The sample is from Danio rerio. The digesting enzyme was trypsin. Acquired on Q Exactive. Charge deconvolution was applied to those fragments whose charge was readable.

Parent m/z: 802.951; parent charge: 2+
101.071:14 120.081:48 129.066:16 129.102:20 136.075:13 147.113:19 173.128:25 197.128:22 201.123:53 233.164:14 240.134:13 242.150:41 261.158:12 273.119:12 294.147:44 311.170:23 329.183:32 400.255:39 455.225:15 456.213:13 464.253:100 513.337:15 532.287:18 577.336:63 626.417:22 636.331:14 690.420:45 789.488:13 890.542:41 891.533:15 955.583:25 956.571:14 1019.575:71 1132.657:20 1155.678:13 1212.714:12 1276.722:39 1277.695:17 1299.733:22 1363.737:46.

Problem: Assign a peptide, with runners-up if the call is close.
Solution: GALSGSLETVILGLM[Oxidation]K
Posterior probability: 99%

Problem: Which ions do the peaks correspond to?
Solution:
- a2, 101.071
- b2, 129.066
- y1-18, 129.102
- y1, 147.113
- int(LS-28), 173.128
- int(LS), 201.123
- b3, 242.150
- y2, 294.147
- b4-18, 311.170
- b4, 329.183
- y4-64, 400.255
- b6-18, 455.225
- y4, 464.253
- y5-64, 513.337
- y5, 577.336
- y6, 690.420
- y7, 789.488
- y8, 890.542
- y9-64, 955.583
- y9, 1019.575
- y10, 1132.657
- y12-64, 1212.714
- y12, 1276.722
- y13, 1363.737

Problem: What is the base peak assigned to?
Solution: The ion y4 accounts for m/z 464.253: the last 4 residues (GLMK), charge 1+.